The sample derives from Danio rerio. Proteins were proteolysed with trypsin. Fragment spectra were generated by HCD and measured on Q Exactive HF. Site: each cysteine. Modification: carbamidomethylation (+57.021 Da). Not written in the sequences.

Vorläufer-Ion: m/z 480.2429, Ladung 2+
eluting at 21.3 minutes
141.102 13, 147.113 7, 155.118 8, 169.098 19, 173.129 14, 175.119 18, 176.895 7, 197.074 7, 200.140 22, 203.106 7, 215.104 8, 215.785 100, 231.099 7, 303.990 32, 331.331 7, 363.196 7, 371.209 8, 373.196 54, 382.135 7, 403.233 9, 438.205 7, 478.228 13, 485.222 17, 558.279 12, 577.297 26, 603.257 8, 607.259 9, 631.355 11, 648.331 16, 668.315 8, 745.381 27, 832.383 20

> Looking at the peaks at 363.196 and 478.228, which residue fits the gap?
Observed 115.032, residue mass 115.027, matched to aspartate (D).

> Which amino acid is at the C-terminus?
Arginine, i.e. R.

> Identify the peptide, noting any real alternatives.
VDPAVDTSR - near certain, 99%

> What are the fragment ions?
| m/z | ion |
|---|---|
| 175.119 | y1 |
| 363.196 | y3 |
| 478.228 | y4 |
| 577.297 | y5 |
| 648.331 | y6 |
| 745.381 | y7 |
| 373.196 | y7^2 |
| 215.104 | b2 |
| 231.099 | y4-NH3^2 |

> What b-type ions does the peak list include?
b2.

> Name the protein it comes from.
Filamin-B isoform X1 (flnba, A0AC58GU10), residues 1220 to 1228.

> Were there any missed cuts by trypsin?
None present.

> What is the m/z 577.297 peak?
The peak at m/z 577.297 comes from y5, that is, the last 5 residues (VDTSR), charge 1+.